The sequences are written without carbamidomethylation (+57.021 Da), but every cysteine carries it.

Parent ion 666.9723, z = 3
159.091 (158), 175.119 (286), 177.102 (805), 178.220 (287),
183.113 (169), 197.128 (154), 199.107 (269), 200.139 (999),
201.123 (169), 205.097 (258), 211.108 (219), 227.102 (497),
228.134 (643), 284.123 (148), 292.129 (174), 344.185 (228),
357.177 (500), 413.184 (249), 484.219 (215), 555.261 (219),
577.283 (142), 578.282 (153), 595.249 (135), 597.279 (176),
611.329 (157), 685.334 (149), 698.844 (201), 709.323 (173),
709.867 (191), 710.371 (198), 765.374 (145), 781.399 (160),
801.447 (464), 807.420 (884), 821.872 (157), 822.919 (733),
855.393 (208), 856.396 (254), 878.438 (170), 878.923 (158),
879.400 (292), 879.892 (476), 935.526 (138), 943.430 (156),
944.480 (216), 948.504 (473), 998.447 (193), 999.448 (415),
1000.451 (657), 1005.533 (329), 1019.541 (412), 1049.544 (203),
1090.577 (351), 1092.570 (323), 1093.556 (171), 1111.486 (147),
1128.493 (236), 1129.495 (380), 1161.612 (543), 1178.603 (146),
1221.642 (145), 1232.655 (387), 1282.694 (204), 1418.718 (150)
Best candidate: AGIDDMSMENKPLYQMR, confident, 99%
Chemical formula: C83H135N23O28S3 | Calculated monoisotopic mass: 1997.9009 Da | Mass error: -2.9 ppm | Share of listed intensity explained: 17% | Bonds covered: 10 of 16 | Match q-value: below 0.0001 | Protein: Tetratricopeptide repeat protein 7A (TTC7A, Q9ULT0) | Protein positions: 147-163
Marked peaks: y1 (175.12) | y4 (597.28) | y5 (710.37) | y6 (807.42) | y7 (935.53) | y8 (1049.54) | y9 (1178.60) | y11 2+ (698.84) | y13 2+ (821.87) | y14 2+ (879.40) | b4 (357.18)
Probable second peptide in the scan: NLEPEWAAAASEVKEQTK (3+, m/z 667.67): b2 (228.13) | y8 (948.50) | y9 (1019.54) | y10 (1090.58) | y11 (1161.61) | y12 (1232.66)

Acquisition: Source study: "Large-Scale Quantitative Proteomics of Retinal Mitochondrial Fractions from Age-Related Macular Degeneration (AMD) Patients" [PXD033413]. Species: Homo sapiens. Sample conditions: material: retinal pigment epithelium, organelle-enriched fraction; clinical group: no AMD (Minnesota Grading System stage 1). Protease for the digest: trypsin. Mass spectrometer: Orbitrap Fusion Lumos.